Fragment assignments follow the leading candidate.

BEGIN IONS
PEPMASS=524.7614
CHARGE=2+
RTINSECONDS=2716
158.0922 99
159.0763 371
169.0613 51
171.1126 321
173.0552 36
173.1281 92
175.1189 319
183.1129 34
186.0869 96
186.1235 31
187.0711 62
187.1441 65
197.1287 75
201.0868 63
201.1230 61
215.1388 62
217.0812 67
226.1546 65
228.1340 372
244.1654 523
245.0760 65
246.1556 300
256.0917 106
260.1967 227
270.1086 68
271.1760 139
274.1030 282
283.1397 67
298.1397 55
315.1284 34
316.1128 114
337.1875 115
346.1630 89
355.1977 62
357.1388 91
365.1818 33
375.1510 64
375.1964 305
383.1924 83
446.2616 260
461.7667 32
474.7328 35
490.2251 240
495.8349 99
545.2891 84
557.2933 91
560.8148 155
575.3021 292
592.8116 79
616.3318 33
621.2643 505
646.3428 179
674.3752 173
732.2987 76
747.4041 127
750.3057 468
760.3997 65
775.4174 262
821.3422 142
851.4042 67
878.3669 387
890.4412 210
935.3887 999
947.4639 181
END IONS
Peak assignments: y2+ at 260.1967; y4+ at 446.2616; y5+ at 575.3021; y6+ at 674.3752; y7+ at 775.4174; y8+ at 890.4412; y9+ at 947.4639; b2+ at 159.0763; b3+ at 274.1030; b4+ at 375.1510; y5-H2O+ at 557.2933; b3-H2O+ at 256.0917; b4-H2O+ at 357.1388; EGE internal at 316.1128
Leading candidate: TGDTVEGEIK (prob. 0.99)
PTMs: none; Molecular formula: C43H73N11O19; Theoretical neutral mass: 1047.5084 Da; Precursor error: -0.2 ppm; Backbone bonds with an ion: 7 of 9; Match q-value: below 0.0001; Protein: Transcription termination factor Rho (rho, Q5LLM8); Protein positions: 98-107; Organism: Ruegeria pomeroyi; Order taken from the database: G7-E8, I9-K10
Probably mixed in: LGGAEMDEAR, charge 2, m/z 524.74; its peaks: b2+ at 171.1126; y1+ at 175.1189; b3+ at 228.1340; y2+ at 246.1556; y3+ at 375.1964; y4+ at 490.2251; y5+ at 621.2643; y6+ at 750.3057; y7+ at 821.3422; y8+ at 878.3669; y9+ at 935.3887

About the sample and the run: The study covers Alteromonas macleodii and Ruegeria pomeroyi DSS-3. Recorded for this sample: strain: DSS-3; material: cells; medium: acetate. Proteolysis was carried out with trypsin. The measurements were made on Orbitrap Fusion.